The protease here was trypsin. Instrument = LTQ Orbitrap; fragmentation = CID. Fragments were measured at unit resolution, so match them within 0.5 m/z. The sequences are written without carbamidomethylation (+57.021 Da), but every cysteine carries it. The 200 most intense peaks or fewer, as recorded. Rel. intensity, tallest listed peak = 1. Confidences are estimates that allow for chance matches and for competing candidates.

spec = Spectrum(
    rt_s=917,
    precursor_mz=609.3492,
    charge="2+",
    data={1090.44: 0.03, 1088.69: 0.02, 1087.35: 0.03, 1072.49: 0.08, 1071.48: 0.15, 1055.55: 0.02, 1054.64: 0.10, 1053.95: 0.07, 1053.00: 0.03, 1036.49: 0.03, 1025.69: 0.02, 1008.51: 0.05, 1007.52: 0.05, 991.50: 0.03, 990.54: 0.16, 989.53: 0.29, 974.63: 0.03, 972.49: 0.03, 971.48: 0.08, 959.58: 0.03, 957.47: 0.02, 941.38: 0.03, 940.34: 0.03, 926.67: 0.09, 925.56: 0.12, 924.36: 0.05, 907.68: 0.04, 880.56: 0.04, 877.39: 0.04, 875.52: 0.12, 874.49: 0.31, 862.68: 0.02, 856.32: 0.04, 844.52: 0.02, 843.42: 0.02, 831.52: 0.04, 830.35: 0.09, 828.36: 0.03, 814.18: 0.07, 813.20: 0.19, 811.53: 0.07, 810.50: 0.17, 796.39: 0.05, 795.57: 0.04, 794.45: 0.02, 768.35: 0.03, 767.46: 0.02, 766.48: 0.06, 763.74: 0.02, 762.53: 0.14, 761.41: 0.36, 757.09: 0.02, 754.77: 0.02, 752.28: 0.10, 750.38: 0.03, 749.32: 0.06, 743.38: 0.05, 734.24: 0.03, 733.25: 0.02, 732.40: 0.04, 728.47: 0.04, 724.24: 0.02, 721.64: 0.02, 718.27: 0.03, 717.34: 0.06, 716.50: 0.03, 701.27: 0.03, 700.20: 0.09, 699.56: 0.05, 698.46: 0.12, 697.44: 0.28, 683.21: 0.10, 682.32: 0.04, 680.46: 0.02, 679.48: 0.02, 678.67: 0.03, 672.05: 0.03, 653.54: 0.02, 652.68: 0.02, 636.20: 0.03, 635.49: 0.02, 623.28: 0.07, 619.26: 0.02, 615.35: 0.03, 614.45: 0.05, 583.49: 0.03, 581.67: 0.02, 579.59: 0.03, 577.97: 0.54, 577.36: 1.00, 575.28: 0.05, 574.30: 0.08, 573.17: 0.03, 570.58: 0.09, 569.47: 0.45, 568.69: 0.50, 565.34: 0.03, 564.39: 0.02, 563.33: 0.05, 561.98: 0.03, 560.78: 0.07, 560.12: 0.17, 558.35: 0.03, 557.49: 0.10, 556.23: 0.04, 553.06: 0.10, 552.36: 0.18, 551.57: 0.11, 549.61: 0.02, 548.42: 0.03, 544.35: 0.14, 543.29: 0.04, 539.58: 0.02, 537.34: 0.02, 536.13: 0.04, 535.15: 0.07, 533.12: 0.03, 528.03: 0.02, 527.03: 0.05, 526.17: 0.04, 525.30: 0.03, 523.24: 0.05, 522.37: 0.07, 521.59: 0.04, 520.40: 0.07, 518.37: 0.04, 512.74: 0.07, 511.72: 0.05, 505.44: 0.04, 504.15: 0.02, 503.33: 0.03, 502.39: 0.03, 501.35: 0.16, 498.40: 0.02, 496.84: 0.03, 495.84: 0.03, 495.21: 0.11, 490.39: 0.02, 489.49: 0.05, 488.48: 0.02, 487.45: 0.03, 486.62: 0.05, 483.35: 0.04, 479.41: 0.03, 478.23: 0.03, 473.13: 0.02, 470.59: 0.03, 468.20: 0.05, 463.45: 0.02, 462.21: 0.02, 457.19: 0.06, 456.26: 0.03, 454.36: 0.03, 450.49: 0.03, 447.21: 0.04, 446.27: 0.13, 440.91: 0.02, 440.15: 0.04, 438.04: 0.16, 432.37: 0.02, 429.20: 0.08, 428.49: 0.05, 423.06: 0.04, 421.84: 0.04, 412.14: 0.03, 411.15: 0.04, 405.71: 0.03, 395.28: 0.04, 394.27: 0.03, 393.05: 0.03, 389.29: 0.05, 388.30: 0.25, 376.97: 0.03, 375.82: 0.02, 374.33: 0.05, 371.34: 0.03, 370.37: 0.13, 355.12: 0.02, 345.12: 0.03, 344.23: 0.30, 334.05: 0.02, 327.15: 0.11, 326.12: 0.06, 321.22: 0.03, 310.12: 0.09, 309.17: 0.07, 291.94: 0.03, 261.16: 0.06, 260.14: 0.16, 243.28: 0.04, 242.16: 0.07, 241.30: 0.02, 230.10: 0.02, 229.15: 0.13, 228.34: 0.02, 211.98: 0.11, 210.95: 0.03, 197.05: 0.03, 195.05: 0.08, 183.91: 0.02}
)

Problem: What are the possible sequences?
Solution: NNDIM(+15.99)LIKLK (0.99)

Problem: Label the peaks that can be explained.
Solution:
m/z 260.14: y2
m/z 388.30: y3
m/z 501.35: y4
m/z 614.45: y5
m/z 761.41: y6
m/z 874.49: y7
m/z 438.04: y7(2+)
m/z 989.53: y8
m/z 495.21: y8(2+)
m/z 552.36: y9(2+)
m/z 229.15: b2
m/z 457.19: b4
m/z 717.34: b6
m/z 830.35: b7
m/z 1071.48: b9
m/z 211.98: b2-NH3
m/z 327.15: b3-NH3
m/z 440.15: b4-NH3
m/z 700.20: b6-NH3
m/z 389.29: y3+i
m/z 502.39: y4+i
m/z 701.27: b6-NH3+i
m/z 718.27: b6+i
m/z 762.53: y6+i
m/z 831.52: b7+i
m/z 875.52: y7+i
m/z 990.54: y8+i
m/z 1072.49: b9+i